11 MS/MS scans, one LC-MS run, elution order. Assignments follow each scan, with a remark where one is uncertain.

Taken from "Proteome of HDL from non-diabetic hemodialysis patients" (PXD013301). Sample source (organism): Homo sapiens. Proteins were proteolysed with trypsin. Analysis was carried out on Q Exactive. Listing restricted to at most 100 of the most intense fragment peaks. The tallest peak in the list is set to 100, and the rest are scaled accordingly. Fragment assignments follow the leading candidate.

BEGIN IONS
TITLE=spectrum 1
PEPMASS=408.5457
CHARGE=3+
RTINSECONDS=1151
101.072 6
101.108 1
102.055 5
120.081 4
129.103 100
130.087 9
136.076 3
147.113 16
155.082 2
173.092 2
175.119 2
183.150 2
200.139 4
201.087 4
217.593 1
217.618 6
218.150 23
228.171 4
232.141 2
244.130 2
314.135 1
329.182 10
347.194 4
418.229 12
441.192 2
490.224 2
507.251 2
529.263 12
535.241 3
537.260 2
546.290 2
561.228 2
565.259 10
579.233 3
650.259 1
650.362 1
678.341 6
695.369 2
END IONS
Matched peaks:
  101.072 imm. Q
  101.108 imm. K
  102.055 imm. E
  129.103 y1-H2O
  130.087 y1-NH3
  147.113 y1
  173.092 internal AE-CO
  200.139 y2-H2O
  201.087 internal AE
  218.150 y2
  228.171 b2
  329.182 y3-H2O
  347.194 y3
  418.229 y4
  490.224 y9-NH3^2
  529.263 y5-NH3
  537.260 a5
  546.290 y5
  565.259 b5
  678.341 b6
Proposed peptide: VKSPELQAEAK with an aluminium ion in place of three protons (+23.958 Da); the site is not settled
Estimated probability: 90%
From protein: Apolipoprotein A-II (APOA2, P02652) | Precursor neutral mass: 1222.615 Da

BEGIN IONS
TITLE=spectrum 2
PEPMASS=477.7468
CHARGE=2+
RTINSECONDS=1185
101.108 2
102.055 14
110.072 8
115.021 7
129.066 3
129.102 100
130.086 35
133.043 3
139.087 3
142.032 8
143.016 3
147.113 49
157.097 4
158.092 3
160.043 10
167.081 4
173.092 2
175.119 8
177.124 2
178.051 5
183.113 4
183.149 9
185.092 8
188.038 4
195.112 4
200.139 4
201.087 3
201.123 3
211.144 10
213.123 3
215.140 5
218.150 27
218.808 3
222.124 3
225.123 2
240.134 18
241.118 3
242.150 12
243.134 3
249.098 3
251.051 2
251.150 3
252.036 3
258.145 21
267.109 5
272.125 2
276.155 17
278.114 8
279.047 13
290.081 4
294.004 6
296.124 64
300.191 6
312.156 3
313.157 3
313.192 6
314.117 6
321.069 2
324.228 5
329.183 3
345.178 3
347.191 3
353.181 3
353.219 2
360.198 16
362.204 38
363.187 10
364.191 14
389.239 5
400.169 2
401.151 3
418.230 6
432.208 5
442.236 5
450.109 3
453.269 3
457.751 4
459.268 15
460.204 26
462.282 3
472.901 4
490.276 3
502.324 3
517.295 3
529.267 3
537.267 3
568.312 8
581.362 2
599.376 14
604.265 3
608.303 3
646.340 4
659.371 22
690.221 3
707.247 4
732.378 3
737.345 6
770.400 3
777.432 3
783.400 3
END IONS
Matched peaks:
  101.108 imm. K
  102.055 imm. E
  129.102 y1-H2O
  130.086 y1-NH3
  147.113 y1
  157.097 a2
  167.081 b2-H2O
  185.092 b2
  200.139 y2-H2O
  201.123 y2-NH3
  218.150 y2
  272.125 internal AEA
  278.114 b3-H2O
  296.124 b3
  329.183 y3-H2O
  347.191 y3
  353.181 internal E[Dehydrated]LQ
  418.230 y4
  529.267 y5-NH3
  537.267 b5
  608.303 b6
  659.371 y6
  737.345 b7
  770.400 y7
Proposed peptide: SPE[Dehydrated]LQAEAK
Estimated probability: 70%
Competing matches: S[Dehydrated]PELQAEAK [20%]
The doubt is over which residue is modified.
From protein: Apolipoprotein A-II (APOA2, P02652) | Precursor neutral mass: 953.479 Da

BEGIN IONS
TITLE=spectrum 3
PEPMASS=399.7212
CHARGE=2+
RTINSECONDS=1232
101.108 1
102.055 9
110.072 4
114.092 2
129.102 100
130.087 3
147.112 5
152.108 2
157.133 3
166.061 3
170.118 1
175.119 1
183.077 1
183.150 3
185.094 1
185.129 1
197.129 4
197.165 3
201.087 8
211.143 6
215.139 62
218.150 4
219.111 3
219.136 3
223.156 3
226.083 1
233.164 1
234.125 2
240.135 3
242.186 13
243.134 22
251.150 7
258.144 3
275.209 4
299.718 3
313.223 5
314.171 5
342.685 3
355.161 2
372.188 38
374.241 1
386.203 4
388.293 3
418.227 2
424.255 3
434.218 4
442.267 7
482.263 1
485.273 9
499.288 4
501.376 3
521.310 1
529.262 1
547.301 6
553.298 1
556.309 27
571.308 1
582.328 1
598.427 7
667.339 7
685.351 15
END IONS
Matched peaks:
  101.108 imm. K
  102.055 imm. E
  129.102 y1-H2O
  130.087 y1-NH3
  147.112 y1
  157.133 internal AL-CO
  183.077 internal EA-H2O
  185.129 internal AL
  201.087 internal EA
  215.139 a2
  226.083 internal NE[Dehydrated]
  240.135 y2-H2O
  243.134 b2
  258.144 y2
  314.171 b3
  355.161 y3-NH3
  372.188 y3
  485.273 y4
  556.309 y5
  667.339 y6-H2O
  685.351 y6
Proposed peptide: IEALNE[Dehydrated]K
Estimated probability: 90%
Mods: dehydration on E6 | Formula: C35H59N9O12 | Backbone bonds with an ion: 6 of 6 | From protein: Spectrin alpha chain, erythrocytic 1 (SPTA1, P02549) | Precursor neutral mass: 797.428 Da

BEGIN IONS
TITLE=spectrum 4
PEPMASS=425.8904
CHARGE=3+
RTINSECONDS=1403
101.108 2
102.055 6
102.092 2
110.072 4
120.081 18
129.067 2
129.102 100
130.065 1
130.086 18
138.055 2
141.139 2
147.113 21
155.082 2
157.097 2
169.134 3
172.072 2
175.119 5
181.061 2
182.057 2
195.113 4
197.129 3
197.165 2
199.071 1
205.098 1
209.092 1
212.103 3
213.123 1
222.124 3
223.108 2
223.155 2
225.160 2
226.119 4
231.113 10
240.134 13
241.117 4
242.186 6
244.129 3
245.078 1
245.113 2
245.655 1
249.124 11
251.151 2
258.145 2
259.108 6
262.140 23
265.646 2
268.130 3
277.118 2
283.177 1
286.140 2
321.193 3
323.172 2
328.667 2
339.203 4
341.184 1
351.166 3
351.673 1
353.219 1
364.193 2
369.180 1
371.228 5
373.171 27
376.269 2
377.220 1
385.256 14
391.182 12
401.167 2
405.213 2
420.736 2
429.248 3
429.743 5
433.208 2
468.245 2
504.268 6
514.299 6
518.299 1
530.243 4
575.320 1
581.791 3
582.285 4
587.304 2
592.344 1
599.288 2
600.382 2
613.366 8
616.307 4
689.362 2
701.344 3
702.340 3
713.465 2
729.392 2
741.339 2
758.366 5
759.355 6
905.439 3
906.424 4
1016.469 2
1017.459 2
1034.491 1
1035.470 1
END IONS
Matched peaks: none
Proposed peptide: unknown
Precursor neutral mass: 1274.649 Da

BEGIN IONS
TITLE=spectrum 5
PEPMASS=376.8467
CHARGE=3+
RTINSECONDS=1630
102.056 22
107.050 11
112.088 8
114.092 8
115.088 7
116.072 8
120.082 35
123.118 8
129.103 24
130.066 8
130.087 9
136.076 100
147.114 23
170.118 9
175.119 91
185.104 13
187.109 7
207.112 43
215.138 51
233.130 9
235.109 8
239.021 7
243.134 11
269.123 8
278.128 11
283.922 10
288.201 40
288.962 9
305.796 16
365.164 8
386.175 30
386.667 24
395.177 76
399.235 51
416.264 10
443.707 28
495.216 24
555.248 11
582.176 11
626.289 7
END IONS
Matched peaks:
  102.056 imm. E
  112.088 imm. R-NH3
  136.076 imm. Y
  175.119 y1
  207.112 internal YA-CO
  215.138 a2
  235.109 internal YA
  243.134 b2
  269.123 y4-H2O^2
  278.128 y4^2
  288.201 y2
  386.175 y6-H2O^2
  386.667 y6-NH3^2
  395.177 y6^2
  399.235 y3-NH3
  416.264 y3
  443.707 y7^2
  555.248 y4
  626.289 y5
Proposed peptide: LEPYADQLR plus an aluminium ion in place of three protons (+23.958 Da), site not determined
Estimated probability: 90%
From protein: Apolipoprotein A-IV (APOA4, P06727) | Precursor neutral mass: 1127.518 Da

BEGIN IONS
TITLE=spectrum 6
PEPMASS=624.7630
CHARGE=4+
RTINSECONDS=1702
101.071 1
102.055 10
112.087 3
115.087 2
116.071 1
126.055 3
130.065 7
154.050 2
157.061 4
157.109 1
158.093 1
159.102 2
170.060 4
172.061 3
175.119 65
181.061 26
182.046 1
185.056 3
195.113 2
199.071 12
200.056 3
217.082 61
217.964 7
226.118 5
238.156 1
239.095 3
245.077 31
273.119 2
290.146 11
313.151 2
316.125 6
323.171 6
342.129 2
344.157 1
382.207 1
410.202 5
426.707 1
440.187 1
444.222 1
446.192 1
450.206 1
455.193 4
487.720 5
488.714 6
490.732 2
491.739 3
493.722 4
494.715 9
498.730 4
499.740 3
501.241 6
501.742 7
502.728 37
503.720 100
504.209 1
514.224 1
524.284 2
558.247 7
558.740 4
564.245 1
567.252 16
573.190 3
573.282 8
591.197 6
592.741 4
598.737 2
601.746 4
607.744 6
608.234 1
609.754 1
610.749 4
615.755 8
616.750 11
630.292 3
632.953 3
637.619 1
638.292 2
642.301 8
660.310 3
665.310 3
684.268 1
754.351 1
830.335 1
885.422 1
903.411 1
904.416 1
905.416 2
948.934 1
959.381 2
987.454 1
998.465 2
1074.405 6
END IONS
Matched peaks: none
Proposed peptide: unknown
Precursor neutral mass: 2495.023 Da

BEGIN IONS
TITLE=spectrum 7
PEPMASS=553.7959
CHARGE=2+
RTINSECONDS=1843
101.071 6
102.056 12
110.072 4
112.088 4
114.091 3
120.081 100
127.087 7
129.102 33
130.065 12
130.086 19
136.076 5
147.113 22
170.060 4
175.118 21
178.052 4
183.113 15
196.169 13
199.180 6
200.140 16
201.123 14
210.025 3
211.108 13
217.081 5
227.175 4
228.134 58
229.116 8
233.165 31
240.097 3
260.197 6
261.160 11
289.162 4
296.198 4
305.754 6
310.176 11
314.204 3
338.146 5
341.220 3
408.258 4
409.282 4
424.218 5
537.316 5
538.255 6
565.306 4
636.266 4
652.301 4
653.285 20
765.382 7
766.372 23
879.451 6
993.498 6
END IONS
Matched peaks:
  129.102 y1-H2O
  130.086 y1-NH3
  136.076 imm. Y
  147.113 y1
  200.140 a2
  211.108 b2-NH3
  228.134 b2
  310.176 y2
  341.220 b3
  424.218 y3
  636.266 y5-NH3
  653.285 y5
  766.372 y6
  879.451 y7
  993.498 y8
Proposed peptide: LNILN[Deamidated]NNYK
Estimated probability: 80%
Competing matches: LNILNN[Deamidated]NYK [15%]
The doubt is over which residue is modified.
From protein: Apolipoprotein L1 (APOL1, O14791) | Precursor neutral mass: 1105.577 Da

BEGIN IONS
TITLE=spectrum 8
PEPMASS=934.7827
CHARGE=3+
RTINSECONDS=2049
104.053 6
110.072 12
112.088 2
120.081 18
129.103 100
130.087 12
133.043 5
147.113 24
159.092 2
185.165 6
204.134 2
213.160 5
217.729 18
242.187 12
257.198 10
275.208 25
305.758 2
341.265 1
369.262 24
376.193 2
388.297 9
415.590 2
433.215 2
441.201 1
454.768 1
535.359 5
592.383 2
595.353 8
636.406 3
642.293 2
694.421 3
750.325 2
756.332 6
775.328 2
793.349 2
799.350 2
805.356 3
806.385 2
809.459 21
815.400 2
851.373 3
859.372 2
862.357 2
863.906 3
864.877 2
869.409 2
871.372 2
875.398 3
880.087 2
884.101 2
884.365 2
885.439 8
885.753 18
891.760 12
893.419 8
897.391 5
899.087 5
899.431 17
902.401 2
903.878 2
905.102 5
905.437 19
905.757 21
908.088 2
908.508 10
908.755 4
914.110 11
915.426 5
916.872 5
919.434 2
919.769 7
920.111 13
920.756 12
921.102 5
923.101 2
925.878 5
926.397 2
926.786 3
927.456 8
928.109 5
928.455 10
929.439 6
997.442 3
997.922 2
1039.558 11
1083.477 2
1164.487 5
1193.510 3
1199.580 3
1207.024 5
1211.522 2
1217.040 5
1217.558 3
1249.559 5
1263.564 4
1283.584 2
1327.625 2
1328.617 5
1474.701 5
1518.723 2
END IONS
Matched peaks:
  104.053 imm. M
  110.072 imm. H
  112.088 imm. R-NH3
  120.081 imm. F
  129.103 y1-H2O
  130.087 y1-NH3
  133.043 imm. C(cam)
  147.113 y1
  185.165 a2
  213.160 b2
  257.198 y2-H2O
  275.208 y2
  341.265 a3
  369.262 b3
  388.297 y3
  441.201 internal PEVD
  454.768 b8^2
  535.359 y4
  595.353 b5
  636.406 y5
  694.421 b6
  793.349 y13-H2O^2
  809.459 b7
  908.508 b8
  997.442 y16^2
  1039.558 b9
  1199.580 b10
  1217.558 y20^2
  1328.617 b22^2
  1518.723 b13
Proposed peptide: LVRPEVDVMC[Carbamidomethyl]TAFHDNEETFLKK with an aluminium ion in place of three protons (+23.958 Da) (unlocalised)
Estimated probability: 90%
From protein: Albumin (ALB, P02768) | Precursor neutral mass: 2801.326 Da

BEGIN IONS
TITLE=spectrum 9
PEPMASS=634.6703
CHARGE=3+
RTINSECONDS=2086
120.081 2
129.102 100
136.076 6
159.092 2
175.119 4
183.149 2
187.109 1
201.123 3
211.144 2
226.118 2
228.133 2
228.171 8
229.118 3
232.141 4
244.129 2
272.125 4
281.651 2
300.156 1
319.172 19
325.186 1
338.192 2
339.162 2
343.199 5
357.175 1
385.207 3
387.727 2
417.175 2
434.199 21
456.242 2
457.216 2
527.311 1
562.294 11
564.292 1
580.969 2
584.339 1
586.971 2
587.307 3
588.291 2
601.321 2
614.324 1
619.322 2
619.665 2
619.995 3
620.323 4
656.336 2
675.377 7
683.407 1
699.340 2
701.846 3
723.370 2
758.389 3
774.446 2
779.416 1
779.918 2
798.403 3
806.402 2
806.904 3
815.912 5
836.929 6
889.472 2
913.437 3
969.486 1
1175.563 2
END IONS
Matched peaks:
  136.076 imm. Y
  175.119 y1
  211.144 b2-NH3
  228.171 b2
  232.141 y2
  281.651 y5^2
  300.156 internal DLA
  319.172 y3
  325.186 b3-H2O
  338.192 y6^2
  343.199 b3
  387.727 y7^2
  417.175 y4-NH3
  434.199 y4
  457.216 y8^2
  562.294 y5
  588.291 y10^2
  675.377 y6
  774.446 y7
  913.437 y8
  1175.563 y10
Proposed peptide: VKDLATVYVDVLKDSGR + an aluminium ion in place of three protons (+23.958 Da) (site open)
Estimated probability: 90%
From protein: Apolipoprotein A-I (APOA1, P02647) | Precursor neutral mass: 1900.989 Da

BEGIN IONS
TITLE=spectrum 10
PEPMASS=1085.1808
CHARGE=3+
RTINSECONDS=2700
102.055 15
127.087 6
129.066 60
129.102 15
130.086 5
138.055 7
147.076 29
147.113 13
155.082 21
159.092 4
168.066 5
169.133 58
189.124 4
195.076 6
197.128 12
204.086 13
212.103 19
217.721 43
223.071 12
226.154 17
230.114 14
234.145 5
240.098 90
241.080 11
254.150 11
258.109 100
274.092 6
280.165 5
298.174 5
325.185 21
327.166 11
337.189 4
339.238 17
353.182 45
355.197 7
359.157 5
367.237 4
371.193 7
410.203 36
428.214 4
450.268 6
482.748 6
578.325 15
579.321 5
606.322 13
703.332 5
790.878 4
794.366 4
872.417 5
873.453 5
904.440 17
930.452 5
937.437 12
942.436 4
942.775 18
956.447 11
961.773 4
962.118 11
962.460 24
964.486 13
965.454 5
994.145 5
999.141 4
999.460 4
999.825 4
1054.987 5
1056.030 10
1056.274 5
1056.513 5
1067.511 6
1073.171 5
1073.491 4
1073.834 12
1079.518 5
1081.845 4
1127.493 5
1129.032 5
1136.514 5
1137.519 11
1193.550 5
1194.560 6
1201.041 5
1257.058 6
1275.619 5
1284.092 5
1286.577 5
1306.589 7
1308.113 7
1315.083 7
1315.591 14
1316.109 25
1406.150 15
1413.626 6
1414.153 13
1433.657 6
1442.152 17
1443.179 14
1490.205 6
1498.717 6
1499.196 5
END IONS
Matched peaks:
  102.055 a1
  129.102 y1-H2O
  130.086 y1-NH3
  147.113 y1
  159.092 imm. W
  230.114 a2
  234.145 y2
  240.098 b2-H2O
  241.080 b2-NH3
  254.150 internal GPV
  258.109 b2
  280.165 internal PVT-H2O
  298.174 internal PVT
  353.182 b3-H2O
  355.197 internal GPVT
  359.157 internal TQE
  371.193 b3
  410.203 b4-H2O
  428.214 b4
  482.748 y8^2
  606.322 b6-H2O
  790.878 y13^2
  904.440 y15^2
  964.486 y8
  965.454 b9-NH3
  1079.518 p-NH3^3
  1136.514 y18^2
  1194.560 y10
  1201.041 y19^2
  1306.589 y11-NH3
  1315.591 y21^2
  1433.657 y24-NH3^2
  1442.152 y24^2
  1490.205 y25-NH3^2
  1498.717 y25^2
Proposed peptide: EQLGPVTQEFW[Oxidation]DNLEKETEGLRQEM[Oxidation]SK
Estimated probability: 35%
Precursor neutral mass: 3252.521 Da

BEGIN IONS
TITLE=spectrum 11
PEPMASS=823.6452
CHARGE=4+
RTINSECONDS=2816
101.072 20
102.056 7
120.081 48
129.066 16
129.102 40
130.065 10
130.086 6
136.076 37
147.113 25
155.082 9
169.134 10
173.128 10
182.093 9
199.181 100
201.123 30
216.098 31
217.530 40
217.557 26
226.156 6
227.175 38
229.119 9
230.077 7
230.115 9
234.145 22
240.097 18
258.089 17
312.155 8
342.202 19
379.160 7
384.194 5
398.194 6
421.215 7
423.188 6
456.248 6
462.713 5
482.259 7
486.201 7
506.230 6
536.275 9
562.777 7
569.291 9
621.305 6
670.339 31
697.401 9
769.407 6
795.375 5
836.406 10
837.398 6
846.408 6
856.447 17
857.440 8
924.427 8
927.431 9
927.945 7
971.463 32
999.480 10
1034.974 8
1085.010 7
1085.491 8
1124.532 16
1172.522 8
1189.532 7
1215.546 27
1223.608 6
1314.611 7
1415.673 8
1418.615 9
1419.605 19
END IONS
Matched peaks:
  101.072 a1
  102.056 imm. E
  120.081 imm. F
  129.102 y1-H2O
  130.086 y1-NH3
  136.076 imm. Y
  147.113 y1
  182.093 b2-H2O
  379.160 internal SQY
  398.194 b7^2
  421.215 b4-H2O
  423.188 y3
  462.713 b8^2
  486.201 internal PC[Carbamidomethyl]VE
  506.230 b9^2
  536.275 b5
  562.777 b10^2
  795.375 b7
  836.406 y7
  837.398 y14-NH3^2
  924.427 b8
  927.431 y15^2
  999.480 y8
  1034.974 y17^2
  1124.532 b10
  1215.546 y10
  1223.608 b11
  1314.611 y11
  1415.673 y12
Proposed peptide: QAKE[Dehydrated]PC[Carbamidomethyl]VESLVSQYFQTVTDYGKDLM[Oxidation]EK
Estimated probability: 75%
Competing matches: QAKEPC[Carbamidomethyl]VE[Dehydrated]SLVSQYFQTVTDYGKDLM[Oxidation]EK [5%]
The doubt is over which residue is modified.
From protein: Apolipoprotein A-II (APOA2, P02652) | Precursor neutral mass: 3290.552 Da